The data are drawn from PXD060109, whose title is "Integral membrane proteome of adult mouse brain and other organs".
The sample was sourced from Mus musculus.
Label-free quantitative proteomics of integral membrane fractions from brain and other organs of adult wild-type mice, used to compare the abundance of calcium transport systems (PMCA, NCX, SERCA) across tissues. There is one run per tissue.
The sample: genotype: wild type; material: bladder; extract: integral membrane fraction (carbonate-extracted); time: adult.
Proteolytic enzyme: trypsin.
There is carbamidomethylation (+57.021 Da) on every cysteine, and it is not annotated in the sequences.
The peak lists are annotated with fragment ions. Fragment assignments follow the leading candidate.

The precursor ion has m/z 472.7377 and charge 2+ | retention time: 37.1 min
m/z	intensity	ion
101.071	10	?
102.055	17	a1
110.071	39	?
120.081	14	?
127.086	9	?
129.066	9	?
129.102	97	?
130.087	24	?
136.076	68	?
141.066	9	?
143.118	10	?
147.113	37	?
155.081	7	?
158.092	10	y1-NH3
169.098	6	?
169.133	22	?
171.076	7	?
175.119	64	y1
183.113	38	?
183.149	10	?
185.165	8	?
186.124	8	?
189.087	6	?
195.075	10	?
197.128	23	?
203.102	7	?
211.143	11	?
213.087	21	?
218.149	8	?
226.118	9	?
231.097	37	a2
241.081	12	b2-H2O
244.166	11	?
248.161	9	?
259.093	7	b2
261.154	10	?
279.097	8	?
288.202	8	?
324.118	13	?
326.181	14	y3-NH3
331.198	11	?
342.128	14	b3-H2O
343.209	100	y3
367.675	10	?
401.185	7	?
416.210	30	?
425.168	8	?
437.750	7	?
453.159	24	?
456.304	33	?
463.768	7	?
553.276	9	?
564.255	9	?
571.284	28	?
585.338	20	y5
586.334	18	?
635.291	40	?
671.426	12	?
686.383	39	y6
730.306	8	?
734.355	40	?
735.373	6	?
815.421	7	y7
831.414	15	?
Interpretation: EETEIPAR
Probability: 0.99
Modified residues: none
Calculated monoisotopic mass: 943.4611 Da
Backbone bonds with an ion: 5 of 7
Source protein: Caveolae-associated protein 3 (Cavin3, Q91VJ2)
Protein positions: 129-136
Organism: Mus musculus
Residues the ladder does not order: E4-I5, P6-A7